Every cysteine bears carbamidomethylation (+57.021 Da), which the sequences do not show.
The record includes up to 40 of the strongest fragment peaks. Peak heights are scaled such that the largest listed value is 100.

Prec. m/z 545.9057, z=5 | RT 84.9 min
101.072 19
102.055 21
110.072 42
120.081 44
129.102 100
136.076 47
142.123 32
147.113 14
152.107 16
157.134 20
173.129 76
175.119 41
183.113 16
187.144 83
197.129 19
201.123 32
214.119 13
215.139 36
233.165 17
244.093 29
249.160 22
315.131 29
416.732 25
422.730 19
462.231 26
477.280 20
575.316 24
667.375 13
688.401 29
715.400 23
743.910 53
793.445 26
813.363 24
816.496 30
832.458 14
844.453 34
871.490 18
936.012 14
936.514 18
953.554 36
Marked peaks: imm. E at 102.06, imm. H at 110.07, internal TV-CO at 173.13, y1 at 175.12, internal TV-H2O at 183.11, a2 at 187.14, b2-H2O at 197.13, internal TV at 201.12, internal VN at 214.12, b2 at 215.14, internal NE at 244.09, internal NEA at 315.13, y4 at 462.23, y8++ at 477.28, y5 at 575.32, y6 at 688.40, y12++ at 715.40, y13++ at 743.91, y14++ at 793.45, y7 at 816.50, y16++ at 871.49, y17++ at 936.01, y17++ iso1 at 936.51, y8 at 953.55
Suggested sequence: LTVNEAVKEGVVGPELHHKLLSAER, 0.99
PTMs: none; Formula: C120H201N35O37; Calculated monoisotopic mass: 2724.4923 Da; Error: -0.1 ppm; Cleavages seen: 12 of 24; Organism: Homo sapiens; Measured neutral mass: 2724.492 Da

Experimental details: Origin (species): Homo sapiens. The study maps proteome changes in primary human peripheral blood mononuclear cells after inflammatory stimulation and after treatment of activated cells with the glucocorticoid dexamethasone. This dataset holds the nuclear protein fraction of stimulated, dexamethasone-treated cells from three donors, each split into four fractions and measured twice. The sample: material: peripheral blood mononuclear cells; treatment: inflammatory stimulation plus dexamethasone; extract: nuclear proteins; method: Q Exactive LC-MS/MS. Peptides were produced with trypsin as the protease. Fragmentation = HCD.